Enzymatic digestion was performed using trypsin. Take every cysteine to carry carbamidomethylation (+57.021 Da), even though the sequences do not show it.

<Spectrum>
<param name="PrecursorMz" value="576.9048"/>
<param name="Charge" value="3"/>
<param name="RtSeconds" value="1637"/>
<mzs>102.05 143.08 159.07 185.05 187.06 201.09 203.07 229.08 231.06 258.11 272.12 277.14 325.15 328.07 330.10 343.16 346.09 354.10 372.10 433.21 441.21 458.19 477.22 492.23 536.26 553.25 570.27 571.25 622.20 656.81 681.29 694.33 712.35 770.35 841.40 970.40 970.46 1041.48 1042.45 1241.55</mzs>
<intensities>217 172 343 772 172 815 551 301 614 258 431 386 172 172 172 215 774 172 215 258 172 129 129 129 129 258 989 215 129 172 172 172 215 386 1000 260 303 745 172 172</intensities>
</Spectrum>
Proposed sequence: DDDAAAEAEAAEHREE (prob. 99%)
Modifications: none
Formula: C67H101N21O33
Explained intensity: 61%
Backbone bonds with an ion: 10 of 15
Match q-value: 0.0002
Measured neutral mass: 1727.693 Da
Order taken from the database: A6-E7, A11-E12, R14-E16
Marked peaks: 433.21 is y3; 570.27 is y4; 770.35 is y6; 841.40 is y7; 970.40 is y8; 1041.48 is y9; 1241.55 is y11; 656.81 is y12 2+; 231.06 is b2; 346.09 is b3; 553.25 is y4-NH3; 681.29 is y5-H2O; 477.22 is y8-NH3 2+; 328.07 is b3-H2O; 203.07 is a2; 571.25 is prec-NH3 3+; 201.09 is internal-AE; 272.12 is internal-AAE